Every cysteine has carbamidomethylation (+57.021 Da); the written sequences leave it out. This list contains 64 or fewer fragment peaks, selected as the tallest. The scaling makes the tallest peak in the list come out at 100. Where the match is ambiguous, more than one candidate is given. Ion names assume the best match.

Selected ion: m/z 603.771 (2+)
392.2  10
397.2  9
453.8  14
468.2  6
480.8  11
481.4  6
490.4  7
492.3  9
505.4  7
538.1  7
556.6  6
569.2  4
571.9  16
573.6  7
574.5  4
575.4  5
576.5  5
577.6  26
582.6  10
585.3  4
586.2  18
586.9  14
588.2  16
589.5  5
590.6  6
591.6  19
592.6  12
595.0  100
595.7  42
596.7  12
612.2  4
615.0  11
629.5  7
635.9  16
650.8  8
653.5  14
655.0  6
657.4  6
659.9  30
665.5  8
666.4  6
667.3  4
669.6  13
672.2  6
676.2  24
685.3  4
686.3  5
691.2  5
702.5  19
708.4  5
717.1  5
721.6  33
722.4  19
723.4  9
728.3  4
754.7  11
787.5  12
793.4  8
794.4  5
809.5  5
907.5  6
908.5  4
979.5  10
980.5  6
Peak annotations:
392.2	y3
397.2	b4-NH3 or y7++
468.2	b5-NH3
505.4	y4
595.0	precursor-H2O++
595.7	precursor-NH3++
665.5	y5
685.3	b7-NH3
702.5	b7
793.4	y7
794.4	y7 13C
979.5	y9
980.5	y9 13C
Top hit: QVADAGCLCGR
Assignment confidence: high, 99%
Other candidates: none close
Modified residues: only the fixed ones | Elemental formula: C46H79N17O17S2 | Calculated monoisotopic mass: 1205.5281 Da | Backbone bonds with an ion: 5 of 10 | From protein: Uncharacterized protein (CHLRE_14g614400v5, A0A2K3CXG7) | Species: Chlamydomonas reinhardtii | Observed mass: 1205.527 Da

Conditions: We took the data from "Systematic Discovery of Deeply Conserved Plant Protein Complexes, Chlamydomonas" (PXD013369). Biological source: Chlamydomonas reinhardtii. Sample details: run type: fraction series; strain: UTEX 2337 (cell wall-less); material: whole cells; extract: nuclear extract (CelLytic PN kit); method: size exclusion fractionation (BioSep-SEC-s4000), Orbitrap Fusion; fraction: 27. The peptides come from proteins digested with trypsin. Fragments were measured at unit resolution, so match them within 0.5 m/z.